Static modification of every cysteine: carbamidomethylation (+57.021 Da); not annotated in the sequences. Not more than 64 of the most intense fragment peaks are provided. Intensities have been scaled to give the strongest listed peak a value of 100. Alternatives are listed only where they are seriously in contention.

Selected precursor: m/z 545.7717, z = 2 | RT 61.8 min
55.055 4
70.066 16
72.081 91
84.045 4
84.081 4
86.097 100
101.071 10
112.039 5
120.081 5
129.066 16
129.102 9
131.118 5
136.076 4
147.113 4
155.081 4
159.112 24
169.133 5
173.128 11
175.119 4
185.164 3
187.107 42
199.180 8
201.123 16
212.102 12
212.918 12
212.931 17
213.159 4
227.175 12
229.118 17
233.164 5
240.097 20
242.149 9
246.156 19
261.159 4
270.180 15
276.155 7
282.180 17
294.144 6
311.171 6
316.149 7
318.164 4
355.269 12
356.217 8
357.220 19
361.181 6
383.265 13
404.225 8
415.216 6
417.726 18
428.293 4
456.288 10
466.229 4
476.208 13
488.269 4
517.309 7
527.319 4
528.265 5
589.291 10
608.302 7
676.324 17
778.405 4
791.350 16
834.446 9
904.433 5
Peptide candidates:
  VSLDSLDDAR (0.99)
Mods: none; Elemental formula: C44H75N13O19; Precursor error: -1.3 ppm; Share of listed intensity explained: 53%; Backbone bonds with an ion: 8 of 9; Protein's organism: Cryptococcus neoformans; Neutral mass: 1089.529 Da
Fragment matches: 72.081 [imm(V)]; 86.097 [imm(L/I)]; 159.112 [a2]; 173.128 [internal SL-CO]; 175.119 [y1]; 187.107 [b2]; 201.123 [internal SL]; 229.118 [internal LD]; 246.156 [y2]; 282.180 [b3-H2O]; 316.149 [internal SLD]; 361.181 [y3]; 415.216 [b4]; 476.208 [y4]; 589.291 [y5]; 676.324 [y6]; 791.350 [y7]; 904.433 [y8]

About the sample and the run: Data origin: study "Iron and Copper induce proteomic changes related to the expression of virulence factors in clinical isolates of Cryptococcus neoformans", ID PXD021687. The sample was sourced from Cryptococcus neoformans VNI. Sample conditions: strain: clinical isolate 2807 (VNI); material: cytoplasmic protein extract of yeast cells; medium: minimal medium. Digested with trypsin. These spectra were measured on Q Exactive HF.